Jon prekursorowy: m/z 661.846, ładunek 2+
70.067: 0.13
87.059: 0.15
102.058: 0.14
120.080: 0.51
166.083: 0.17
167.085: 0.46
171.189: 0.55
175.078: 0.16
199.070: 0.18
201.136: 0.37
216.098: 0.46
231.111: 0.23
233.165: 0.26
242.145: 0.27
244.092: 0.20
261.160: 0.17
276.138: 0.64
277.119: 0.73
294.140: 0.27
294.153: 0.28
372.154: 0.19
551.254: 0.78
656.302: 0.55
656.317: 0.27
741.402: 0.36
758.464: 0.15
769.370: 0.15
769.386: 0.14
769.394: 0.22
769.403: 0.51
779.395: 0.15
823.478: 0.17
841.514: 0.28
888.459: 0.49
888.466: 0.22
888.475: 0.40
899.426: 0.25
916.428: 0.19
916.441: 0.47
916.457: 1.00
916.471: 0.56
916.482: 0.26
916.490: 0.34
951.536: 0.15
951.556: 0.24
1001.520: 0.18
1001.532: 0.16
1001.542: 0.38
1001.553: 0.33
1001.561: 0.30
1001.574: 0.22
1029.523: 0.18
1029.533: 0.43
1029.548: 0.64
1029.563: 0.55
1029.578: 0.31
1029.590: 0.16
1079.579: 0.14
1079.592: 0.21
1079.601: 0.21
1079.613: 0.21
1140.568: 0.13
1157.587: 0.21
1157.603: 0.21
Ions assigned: 120.080 -> F immonium, 166.083 -> y1, 216.098 -> a2, 244.092 -> b2, 277.119 -> y2-NH3, 294.140 -> y2, 372.154 -> b3, 656.317 -> b5, 741.402 -> a6, 769.394 -> b6, 823.478 -> y6, 888.466 -> a7, 899.426 -> b7-NH3, 916.457 -> b7, 951.536 -> y7, 1001.553 -> a8, 1029.548 -> b8, 1079.601 -> y8, 1140.568 -> b9-NH3, 1157.603 -> b9
First choice: NEQQRLFLQF
Confidence: high, 99%
Formula: C60H91N17O17 | Monoisotopic mass: 1321.6779 Da | Matched intensity: 33% | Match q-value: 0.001 | Protein's organism: Homo sapiens | Observed mass: 1321.677 Da | Order not fixed by the main ion series: N1-E2

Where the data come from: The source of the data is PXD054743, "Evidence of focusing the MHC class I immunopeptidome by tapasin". The specimen is from Homo sapiens. Sample conditions: strain: LCL 721.220; material: B-lymphoblast cell line; genotype: HLA-B*44:05 W147A mutant with tapasin; extract: MHC class I immunoaffinity purified peptides, acid eluted; fraction: 1. Enzyme field: none; sample not digested. Acquired on TripleTOF 5600.